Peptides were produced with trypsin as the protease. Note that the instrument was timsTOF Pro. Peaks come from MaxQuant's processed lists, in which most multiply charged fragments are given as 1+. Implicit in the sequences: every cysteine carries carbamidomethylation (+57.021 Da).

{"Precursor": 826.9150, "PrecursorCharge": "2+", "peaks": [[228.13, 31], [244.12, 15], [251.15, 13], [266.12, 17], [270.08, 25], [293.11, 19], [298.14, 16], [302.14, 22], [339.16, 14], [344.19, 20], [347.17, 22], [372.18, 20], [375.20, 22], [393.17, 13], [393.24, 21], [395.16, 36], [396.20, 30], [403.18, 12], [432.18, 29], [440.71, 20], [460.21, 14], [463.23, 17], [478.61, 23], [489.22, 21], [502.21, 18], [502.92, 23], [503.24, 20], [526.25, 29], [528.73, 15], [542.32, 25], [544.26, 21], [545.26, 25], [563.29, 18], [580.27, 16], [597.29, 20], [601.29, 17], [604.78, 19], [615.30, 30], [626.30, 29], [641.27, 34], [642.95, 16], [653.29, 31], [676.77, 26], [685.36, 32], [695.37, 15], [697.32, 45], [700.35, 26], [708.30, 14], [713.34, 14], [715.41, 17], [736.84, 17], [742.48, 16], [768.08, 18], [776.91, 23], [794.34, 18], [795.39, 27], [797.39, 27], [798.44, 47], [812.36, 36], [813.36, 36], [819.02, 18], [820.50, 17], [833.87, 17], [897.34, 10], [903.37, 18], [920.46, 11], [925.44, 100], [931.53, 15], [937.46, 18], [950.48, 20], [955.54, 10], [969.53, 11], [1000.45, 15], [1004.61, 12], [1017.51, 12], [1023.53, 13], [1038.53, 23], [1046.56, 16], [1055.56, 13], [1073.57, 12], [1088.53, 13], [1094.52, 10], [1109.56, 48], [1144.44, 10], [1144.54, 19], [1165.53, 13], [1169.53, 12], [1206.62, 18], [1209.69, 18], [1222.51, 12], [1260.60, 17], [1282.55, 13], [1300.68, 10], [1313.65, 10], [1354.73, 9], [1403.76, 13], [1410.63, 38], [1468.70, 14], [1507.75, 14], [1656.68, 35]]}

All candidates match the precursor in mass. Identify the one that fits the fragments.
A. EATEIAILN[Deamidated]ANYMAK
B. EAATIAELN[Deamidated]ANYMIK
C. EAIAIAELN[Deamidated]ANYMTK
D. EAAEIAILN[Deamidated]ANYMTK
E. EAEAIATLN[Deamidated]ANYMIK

Chosen: A (EATEIAILN[Deamidated]ANYMAK). Series b and y, matched ions: 10 for A, 0 for B, 0 for C, 0 for D and 0 for E.

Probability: 99%
Annotated peaks: 302.14: b3 | 463.23: y8^2 | 526.25: b5-H2O | 544.26: b5 | 597.29: b6-H2O | 615.30: b6 | 626.30: y5 | 697.32: y6 | 812.36: y7 | 813.36: y7 13C | 925.44: y8 | 1038.53: y9 | 1109.56: y10